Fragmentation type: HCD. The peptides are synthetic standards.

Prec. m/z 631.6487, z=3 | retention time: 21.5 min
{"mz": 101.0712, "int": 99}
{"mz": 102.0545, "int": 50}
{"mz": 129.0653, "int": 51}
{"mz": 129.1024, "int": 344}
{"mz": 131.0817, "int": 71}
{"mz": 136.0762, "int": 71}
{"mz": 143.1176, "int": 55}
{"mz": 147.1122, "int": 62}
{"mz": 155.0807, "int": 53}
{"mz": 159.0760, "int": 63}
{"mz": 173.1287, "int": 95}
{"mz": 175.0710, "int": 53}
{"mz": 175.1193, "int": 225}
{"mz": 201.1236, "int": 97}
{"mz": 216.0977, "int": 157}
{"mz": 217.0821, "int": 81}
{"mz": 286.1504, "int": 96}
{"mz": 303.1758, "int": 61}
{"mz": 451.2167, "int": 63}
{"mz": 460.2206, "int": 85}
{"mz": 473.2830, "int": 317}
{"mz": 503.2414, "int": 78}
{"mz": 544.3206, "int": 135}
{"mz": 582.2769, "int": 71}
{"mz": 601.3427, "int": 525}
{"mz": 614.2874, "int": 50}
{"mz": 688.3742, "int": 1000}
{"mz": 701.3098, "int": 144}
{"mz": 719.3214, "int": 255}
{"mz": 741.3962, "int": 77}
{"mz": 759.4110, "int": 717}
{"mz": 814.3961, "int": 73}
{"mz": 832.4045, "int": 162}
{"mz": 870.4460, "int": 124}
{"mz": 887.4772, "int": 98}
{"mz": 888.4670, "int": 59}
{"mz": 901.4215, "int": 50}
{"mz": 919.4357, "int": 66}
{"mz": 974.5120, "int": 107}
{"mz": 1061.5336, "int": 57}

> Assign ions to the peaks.
101.0712: immonium Q
102.0545: immonium E
129.0653: int(GA)
131.0817: a2
159.0760: b2
173.1287: int(SL-CO)
175.0710: int(SS)
175.1193: y1
201.1236: int(SL)
216.0977: int(SQ)
217.0821: int(SE)
286.1504: y2-NH3
303.1758: y2
451.2167: b9-H2O^2
460.2206: b9^2
473.2830: y4
503.2414: b5
544.3206: y5
601.3427: y6
688.3742: y7
701.3098: b7-H2O
719.3214: b7
741.3962: y8-H2O
759.4110: y8
814.3961: b8-H2O
832.4045: b8
870.4460: y9-NH3
887.4772: y9
901.4215: b9-H2O
919.4357: b9
1061.5336: y11

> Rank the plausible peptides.
#1 SAKSEESLSSQASGAGLQR (prob. 99%)

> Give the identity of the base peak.
m/z: 688.3742 | Ion: y7 | Description: the last 7 residues (SGAGLQR), charge 1+